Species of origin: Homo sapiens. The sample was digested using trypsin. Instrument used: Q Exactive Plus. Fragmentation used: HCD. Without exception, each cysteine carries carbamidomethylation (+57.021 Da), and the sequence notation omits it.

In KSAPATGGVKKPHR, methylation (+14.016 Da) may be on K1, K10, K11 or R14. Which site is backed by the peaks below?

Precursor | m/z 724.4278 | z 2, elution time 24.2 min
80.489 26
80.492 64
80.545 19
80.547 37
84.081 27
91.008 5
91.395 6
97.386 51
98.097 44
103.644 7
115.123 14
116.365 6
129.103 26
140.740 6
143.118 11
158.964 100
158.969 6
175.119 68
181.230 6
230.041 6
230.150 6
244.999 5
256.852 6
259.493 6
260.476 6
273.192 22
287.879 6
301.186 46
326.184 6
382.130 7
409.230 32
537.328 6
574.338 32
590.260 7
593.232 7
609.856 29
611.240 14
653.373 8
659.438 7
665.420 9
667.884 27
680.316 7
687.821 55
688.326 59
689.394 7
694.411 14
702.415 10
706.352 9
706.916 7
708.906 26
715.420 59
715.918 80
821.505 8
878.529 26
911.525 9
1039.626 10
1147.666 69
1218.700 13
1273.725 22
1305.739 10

With the modification on K1 there is a fit to b3+ at 301.186, y11++ at 574.338 and y11+ at 1147.666; with it on K10 there is not. b3+ at 301.186, y11++ at 574.338 and y11+ at 1147.666 can be explained by K1 but not by K11. y1+ at 175.119, b3+ at 301.186 and y11+ at 1147.666 can be explained by K1 but not by R14. The modification lies on K1, hence K[+14.0157]SAPATGGVKKPHR.

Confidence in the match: high
Peak annotations: 84.081 [imm. K-NH3] | 115.123 [a1+] | 175.119 [y1+] | 230.150 [b2+] | 273.192 [a3+] | 301.186 [b3+] | 409.230 [y3+] | 537.328 [y4+] | 574.338 [y11++] | 609.856 [y12++] | 653.373 [y13++] | 665.420 [y5+] | 715.420 [p-H2O++] | 715.918 [p-NH3++] | 821.505 [y7+] | 878.529 [y8+] | 911.525 [b10+] | 1039.626 [b11+] | 1147.666 [y11+] | 1218.700 [y12+] | 1273.725 [b13+] | 1305.739 [y13+]